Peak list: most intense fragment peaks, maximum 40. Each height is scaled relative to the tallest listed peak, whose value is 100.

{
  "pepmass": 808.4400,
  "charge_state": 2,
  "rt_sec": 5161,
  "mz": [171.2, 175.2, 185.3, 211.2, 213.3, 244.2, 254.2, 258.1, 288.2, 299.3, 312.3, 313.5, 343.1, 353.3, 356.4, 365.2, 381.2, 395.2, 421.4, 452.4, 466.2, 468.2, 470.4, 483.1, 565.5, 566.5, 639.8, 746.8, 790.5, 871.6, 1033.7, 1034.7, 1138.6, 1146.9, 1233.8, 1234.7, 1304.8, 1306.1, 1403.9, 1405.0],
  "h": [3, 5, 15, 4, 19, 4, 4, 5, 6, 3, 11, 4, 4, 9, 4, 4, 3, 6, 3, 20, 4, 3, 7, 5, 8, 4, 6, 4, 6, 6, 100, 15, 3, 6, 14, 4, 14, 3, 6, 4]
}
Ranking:
- VIVASIPEMTSAELR (0.99)
Modifications: none
Matched intensity: 69%
Backbone bonds with an ion: 6 of 14
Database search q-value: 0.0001
Source protein: NYN domain-containing protein (DR_1997, Q9RSX3)
Protein positions: 195-209
Precursor neutral mass: 1614.865 Da
Order not shown by the fragments: V1-I2, P7-L14
Peak assignments:
* 175.2 = y1
* 185.3 = a2
* 213.3 = b2
* 312.3 = b3
* 452.4 = b5-H2O
* 565.5 = b6-H2O
* 790.5 = y7-NH3
* 1033.7 = y9
* 1034.7 = y9 isotope
* 1146.9 = y10
* 1233.8 = y11
* 1234.7 = y11 isotope
* 1304.8 = y12
* 1403.9 = y13
* 1405.0 = y13 isotope

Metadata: For digestion, trypsin was used. The technique used to fragment the peptides was HCD. Fragments were measured at unit resolution, so match them within 0.5 m/z.